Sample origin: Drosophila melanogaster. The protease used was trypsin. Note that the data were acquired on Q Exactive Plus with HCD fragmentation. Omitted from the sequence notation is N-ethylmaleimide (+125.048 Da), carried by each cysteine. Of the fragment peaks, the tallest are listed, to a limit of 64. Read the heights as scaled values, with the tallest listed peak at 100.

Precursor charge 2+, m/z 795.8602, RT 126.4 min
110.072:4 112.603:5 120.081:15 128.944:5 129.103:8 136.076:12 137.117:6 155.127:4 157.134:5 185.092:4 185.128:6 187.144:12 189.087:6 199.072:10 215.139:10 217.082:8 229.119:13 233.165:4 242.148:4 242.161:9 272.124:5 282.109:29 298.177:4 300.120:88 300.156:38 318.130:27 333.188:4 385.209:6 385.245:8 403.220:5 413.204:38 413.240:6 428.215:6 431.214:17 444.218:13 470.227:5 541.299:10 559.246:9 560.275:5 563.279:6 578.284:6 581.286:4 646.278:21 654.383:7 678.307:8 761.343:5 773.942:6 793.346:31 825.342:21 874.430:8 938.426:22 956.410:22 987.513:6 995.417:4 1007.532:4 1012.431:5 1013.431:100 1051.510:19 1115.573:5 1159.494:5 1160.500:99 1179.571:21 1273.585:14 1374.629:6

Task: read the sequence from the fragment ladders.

The neutral mass of the precursor (m/z 795.8602, 2+) is 1589.706 Da.

y ladder, starting at 19.018 for water plus a proton, read from the C-terminus:
y1 155.127: +136.109 = K(+8.01)
y2 242.161: +87.034 = S
y4 444.218: +202.057 = a gap that could be D + S
y5 559.246: +115.028 = D
y6 646.278: +87.032 = S
y7 793.346: +147.068 = F
y8 956.410: +163.064 = Y
y9 1013.431: +57.021 = G
y10 1160.500: +147.069 = F
y11 1273.585: +113.085 = L/I
y12 1374.629: +101.044 = T
Between the last y ion and the whole peptide (MH+): 216.08 = a gap that could be D + T, or E + S

Stepping through the b ions from the N-terminus, beginning from a proton (1.007):
b2 217.082: +216.075 = a gap that could be D + T, or E + S
b3 318.130: +101.048 = T
b4 431.214: +113.084 = L/I
b5 578.284: +147.070 = F

These steps get as far as (216.075 Da)TLFGYFSD(202.057 Da)SK[+8.0142], leaving the gaps open. Any L could be I.

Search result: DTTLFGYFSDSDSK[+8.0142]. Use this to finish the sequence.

- DT: calculated 216.075, observed 216.075
- SD: calculated 202.059, observed 202.057
The peptide's calculated mass is 1589.698 Da.

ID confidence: 99%
Labelled peaks:
F immonium 120.08
Y immonium 136.08
y1-H2O 137.12
y1 155.13
internal TL-CO 187.14
a2 189.09
b2-H2O 199.07
internal TL 215.14
b2 217.08
y2 242.16
b3-H2O 300.12
b3 318.13
a4 403.22
b4-H2O 413.20
b4 431.21
y4 444.22
y5 559.25
b5-H2O 560.28
b5 578.28
y6 646.28
y7 793.35
y8 956.41
y9-H2O 995.42
y9 1013.43
y10 1160.50
y11 1273.59
y12 1374.63